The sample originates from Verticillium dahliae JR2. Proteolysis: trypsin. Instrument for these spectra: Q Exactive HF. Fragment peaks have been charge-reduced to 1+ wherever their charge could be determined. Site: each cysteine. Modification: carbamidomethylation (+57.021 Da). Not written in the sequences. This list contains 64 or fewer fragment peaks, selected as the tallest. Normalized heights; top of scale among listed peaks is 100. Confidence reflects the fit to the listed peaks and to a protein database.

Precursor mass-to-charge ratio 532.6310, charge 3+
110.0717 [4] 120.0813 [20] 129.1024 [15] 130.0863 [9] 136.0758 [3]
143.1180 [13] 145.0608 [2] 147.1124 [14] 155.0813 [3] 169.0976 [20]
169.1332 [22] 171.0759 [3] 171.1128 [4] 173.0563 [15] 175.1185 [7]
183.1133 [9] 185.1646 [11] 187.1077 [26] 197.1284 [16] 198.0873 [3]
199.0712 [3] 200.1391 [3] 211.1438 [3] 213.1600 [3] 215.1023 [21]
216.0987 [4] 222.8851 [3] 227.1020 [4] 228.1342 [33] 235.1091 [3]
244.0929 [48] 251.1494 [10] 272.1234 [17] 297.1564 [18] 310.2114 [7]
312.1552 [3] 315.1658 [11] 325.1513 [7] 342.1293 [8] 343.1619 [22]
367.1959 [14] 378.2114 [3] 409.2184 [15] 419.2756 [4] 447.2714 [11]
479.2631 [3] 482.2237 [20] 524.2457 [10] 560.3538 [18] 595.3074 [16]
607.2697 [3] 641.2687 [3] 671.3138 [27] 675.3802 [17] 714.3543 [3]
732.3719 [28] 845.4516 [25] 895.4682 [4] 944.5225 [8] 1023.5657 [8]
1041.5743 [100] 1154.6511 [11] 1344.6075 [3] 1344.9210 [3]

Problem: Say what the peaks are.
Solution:
147.1124 → y1
367.1959 → y3
482.2237 → y4
595.3074 → y5
732.3719 → y6
845.4516 → y7
944.5225 → y8
1041.5743 → y9
1154.6511 → y10
215.1023 → b2
272.1234 → b3
343.1619 → b4
129.1024 → y1-H2O
130.0863 → y1-NH3
325.1513 → b4-H2O
187.1077 → a2
315.1658 → a4
143.1180 → internal AV-CO
145.0608 → internal DG-CO
169.1332 → internal PV-CO
171.1128 → internal AV
173.0563 → internal DG
185.1646 → internal VL-CO
197.1284 → internal PV
211.1438 → internal LP
213.1600 → internal VL
228.1342 → internal GAV
244.0929 → internal DGA
251.1494 → internal LH
310.2114 → internal VLP
447.2714 → internal PVLH
479.2631 → internal LHLN[+0.9840]
560.3538 → internal PVLHL
675.3802 → internal PVLHLN[+0.9840]
110.0717 → immonium H
136.0758 → immonium Y

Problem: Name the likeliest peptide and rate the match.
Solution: VDGAVLPVLHLN[+0.9840]GYK
Estimated confidence: 0.99

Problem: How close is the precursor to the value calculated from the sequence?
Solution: Calculated m/z 532.6312 implies an error of -0.5 ppm.